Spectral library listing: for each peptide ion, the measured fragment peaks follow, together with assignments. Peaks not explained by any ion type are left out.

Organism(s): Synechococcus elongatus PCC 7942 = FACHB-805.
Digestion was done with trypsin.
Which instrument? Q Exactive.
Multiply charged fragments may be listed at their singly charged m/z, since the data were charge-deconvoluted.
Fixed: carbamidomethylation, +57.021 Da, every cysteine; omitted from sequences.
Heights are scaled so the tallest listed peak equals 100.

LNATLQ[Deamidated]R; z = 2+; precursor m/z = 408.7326
112.087;9% R-NH3 immonium,
158.092;19% y1-NH3+,
175.119;86% y1+,
186.087;5% int(NA),
200.139;13% a2+,
211.107;24% b2-NH3+,
215.139;9% int(TL),
228.134;44% b2+,
243.134;6% int(LQ[Deamidated]),
287.134;10% y2-NH3+,
304.161;16% y2+,
400.221;9% b4+,
417.245;41% y3+,
518.294;40% y4+,
571.319;5% y5-H2O+,
589.330;100% y5+,
685.364;7% y6-H2O+,
686.347;39% y6-NH3+,
703.372;93% y6+
Reliability: 0.99

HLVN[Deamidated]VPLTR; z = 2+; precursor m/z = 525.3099
110.072;100% H immonium,
158.092;5% y1-NH3+,
175.119;28% y1+,
223.155;65% a2+,
251.151;59% b2+,
332.207;7% b3-H2O+,
585.372;42% y5+,
700.398;14% y6+,
799.461;37% y7+,
912.554;8% y8+
Reliability: 0.99